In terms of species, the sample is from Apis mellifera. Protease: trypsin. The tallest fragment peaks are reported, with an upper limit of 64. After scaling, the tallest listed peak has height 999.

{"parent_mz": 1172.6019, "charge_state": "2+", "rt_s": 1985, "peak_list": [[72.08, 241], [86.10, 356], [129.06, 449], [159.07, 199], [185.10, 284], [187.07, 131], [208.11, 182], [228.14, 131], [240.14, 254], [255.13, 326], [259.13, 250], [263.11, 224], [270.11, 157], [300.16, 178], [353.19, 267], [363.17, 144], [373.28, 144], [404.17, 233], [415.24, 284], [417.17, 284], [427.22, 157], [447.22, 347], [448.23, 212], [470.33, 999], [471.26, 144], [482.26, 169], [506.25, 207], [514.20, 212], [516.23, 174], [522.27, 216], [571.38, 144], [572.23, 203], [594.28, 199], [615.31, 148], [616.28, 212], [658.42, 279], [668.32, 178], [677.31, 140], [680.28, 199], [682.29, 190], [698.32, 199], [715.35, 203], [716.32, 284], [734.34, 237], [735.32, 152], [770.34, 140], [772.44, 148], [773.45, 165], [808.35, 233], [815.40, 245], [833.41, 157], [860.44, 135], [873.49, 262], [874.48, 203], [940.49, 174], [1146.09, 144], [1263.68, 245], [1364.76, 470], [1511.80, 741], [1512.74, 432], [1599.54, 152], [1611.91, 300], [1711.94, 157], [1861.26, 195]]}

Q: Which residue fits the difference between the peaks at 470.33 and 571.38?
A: The interval measures 101.05 and matches threonine (T), residue mass 101.05.

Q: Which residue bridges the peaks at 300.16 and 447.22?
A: A gap of 147.06 fits phenylalanine (F), residue mass 147.07.

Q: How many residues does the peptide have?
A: It contains 21 residues.

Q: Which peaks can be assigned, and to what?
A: y3 = 373.28 | y4 = 470.33 | y5 = 571.38 | y6 = 658.42 | y7 = 772.44 | y8 = 873.49 | y11 = 1263.68 | y12 = 1364.76 | y13 = 1511.80 | y15 = 1711.94 | b2 = 187.07 | b3 = 300.16 | b4 = 447.22 | b7 = 734.34 | b8 = 833.41 | y17-H2O(2+) = 940.49 | b7-H2O = 716.32 | b8-H2O = 815.40 | int(TNST) = 404.17 | immonium V = 72.08 | immonium L/I = 86.10 | b4 isotope = 448.23

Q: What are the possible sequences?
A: GELFDATVFTYNITNSTPLLK (99%)

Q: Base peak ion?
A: m/z 470.33 corresponds to y4, i.e. the last 4 residues (PLLK), charge 1+.

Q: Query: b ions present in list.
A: b2, b3, b4, b7 and b8.